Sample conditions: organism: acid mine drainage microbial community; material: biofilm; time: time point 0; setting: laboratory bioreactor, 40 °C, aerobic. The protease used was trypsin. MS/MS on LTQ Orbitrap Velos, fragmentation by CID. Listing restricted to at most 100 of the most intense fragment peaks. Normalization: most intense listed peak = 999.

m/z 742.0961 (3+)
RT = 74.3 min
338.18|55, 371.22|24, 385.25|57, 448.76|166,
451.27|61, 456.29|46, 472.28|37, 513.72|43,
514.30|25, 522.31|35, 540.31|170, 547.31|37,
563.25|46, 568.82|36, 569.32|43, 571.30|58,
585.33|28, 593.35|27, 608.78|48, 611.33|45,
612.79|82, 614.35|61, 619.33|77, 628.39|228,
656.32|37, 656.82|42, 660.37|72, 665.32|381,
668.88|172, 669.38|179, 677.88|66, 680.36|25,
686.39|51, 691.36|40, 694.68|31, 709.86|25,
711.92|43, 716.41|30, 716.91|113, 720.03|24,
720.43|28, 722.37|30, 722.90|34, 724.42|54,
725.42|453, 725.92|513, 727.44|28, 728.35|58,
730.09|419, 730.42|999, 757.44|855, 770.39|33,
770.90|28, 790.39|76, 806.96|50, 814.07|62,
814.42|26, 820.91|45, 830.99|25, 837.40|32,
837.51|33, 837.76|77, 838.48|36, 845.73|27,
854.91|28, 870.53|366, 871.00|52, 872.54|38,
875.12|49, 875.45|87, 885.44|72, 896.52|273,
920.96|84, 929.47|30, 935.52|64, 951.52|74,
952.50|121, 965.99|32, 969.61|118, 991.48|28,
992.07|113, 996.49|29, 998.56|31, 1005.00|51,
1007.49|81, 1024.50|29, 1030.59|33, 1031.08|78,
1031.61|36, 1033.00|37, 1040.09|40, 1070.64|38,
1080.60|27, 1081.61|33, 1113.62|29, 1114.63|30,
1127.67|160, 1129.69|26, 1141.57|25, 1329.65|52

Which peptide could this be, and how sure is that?
QLIEKELDKGTVLPLSIAEK
Conf.: 0.99

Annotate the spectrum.
y5 = 547.31 | y7 = 757.44 | y8 = 870.53 | y9 = 969.61 | y10 = 1070.64 | y11 = 1127.67 | y12++ = 628.39 | y15++ = 806.96 | y16++ = 871.00 | y17++ = 935.52 | y18++ = 992.07 | b12++ = 677.88 | y19-NH3++ = 1040.09 | b8-H2O = 951.52 | b8-NH3 = 952.50 | b9-NH3 = 1080.60 | b9-H2O++ = 540.31 | b10-H2O++ = 568.82 | b10-NH3++ = 569.32 | b11-H2O++ = 619.33 | b12-H2O++ = 668.88 | b12-NH3++ = 669.38 | b13-H2O++ = 725.42 | b13-NH3++ = 725.92 | b15-NH3++ = 830.99 | b19-H2O++ = 1030.59 | b19-NH3++ = 1031.08 | int PLSIAE = 611.33 | b9-NH3 13C = 1081.61

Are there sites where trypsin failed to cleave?
Yes; the enzyme missed 2, after K5 and K9.

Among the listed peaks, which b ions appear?
b12.

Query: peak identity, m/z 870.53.
The ion observed at m/z 870.53 is y8. It represents the last 8 residues (LPLSIAEK), charge 1+.